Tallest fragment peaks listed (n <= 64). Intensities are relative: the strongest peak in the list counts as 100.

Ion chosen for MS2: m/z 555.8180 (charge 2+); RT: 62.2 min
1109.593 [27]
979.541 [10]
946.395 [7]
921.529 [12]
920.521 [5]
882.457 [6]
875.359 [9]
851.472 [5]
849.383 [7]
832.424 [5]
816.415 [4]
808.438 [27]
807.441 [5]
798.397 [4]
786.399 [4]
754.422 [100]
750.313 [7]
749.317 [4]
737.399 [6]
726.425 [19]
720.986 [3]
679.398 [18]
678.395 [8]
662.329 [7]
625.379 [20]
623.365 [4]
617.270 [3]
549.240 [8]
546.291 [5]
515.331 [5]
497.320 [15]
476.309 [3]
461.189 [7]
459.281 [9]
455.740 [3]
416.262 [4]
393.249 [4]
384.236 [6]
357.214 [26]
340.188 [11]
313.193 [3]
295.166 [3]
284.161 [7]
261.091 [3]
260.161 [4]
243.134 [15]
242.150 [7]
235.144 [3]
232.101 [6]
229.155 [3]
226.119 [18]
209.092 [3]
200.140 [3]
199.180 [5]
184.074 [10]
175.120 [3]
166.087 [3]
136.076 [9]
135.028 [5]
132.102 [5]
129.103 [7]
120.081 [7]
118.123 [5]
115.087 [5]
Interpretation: RQVIQEPQL, confident, 99%
Mods: none
Mass error: +1.9 ppm
Bonds covered: 6 of 8
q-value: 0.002
From protein: Membrane progestin receptor alpha (PAQR7, Q86WK9)
Species: Homo sapiens
Precursor neutral mass: 1109.621 Da
Annotation:
132.102 → y1+
242.150 → y2-H2O+
243.134 → y2-NH3+
260.161 → y2+
313.193 → b5++
340.188 → y3-NH3+
357.214 → y3+
384.236 → b3+
497.320 → b4+
625.379 → b5+
726.425 → a6+
737.399 → b6-NH3+
754.422 → b6+
851.472 → b7+
979.541 → b8+
Probably mixed in: STIEYVIQR/2 at m/z 554.80, with y1+ 175.120, y3+ 416.262, y4+ 515.331, y5+ 678.395, y6+ 807.441, y7+ 920.521

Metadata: Material from Homo sapiens was analysed. Digestion protocol: none (no protease). Source instrument: Orbitrap Ascend.